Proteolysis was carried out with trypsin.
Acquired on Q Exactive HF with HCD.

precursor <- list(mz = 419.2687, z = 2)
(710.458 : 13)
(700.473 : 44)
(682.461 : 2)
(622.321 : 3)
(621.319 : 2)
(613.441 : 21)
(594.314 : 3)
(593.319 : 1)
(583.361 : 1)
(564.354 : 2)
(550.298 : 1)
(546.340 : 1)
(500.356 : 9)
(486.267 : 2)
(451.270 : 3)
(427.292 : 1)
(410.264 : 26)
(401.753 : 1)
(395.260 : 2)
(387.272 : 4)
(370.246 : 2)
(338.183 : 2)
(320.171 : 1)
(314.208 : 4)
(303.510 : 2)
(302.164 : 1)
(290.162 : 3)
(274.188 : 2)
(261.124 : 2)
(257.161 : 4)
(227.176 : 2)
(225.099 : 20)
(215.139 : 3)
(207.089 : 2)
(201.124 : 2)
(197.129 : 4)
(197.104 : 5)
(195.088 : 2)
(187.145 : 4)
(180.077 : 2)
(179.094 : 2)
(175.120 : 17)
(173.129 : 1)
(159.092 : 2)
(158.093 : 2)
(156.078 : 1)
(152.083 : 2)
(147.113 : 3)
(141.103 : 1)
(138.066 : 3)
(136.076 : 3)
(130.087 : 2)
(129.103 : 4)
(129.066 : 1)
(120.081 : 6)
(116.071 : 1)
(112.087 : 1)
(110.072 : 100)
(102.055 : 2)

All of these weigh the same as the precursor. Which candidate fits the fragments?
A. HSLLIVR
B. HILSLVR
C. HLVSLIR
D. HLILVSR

Chosen: A (HSLLIVR). b and y ions matched: 10 for A, 6 for B, 2 for C and 2 for D.

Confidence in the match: 99%
Annotated peaks:
110.07	Imm-H
112.09	Imm-R-NH3
158.09	y1-NH3
173.13	int. SL-CO
175.12	y1
197.10	a2
201.12	int. SL
207.09	b2-H2O
225.10	b2
227.18	int. LL
257.16	y2-NH3
274.19	y2
314.21	int. SLL
320.17	b3-H2O
338.18	b3
370.25	y3-NH3
387.27	y3
410.26	parent-H2O++
427.29	int. SLLI
451.27	b4
500.36	y4
546.34	b5-H2O
564.35	b5
613.44	y5
682.46	y6-H2O
700.47	y6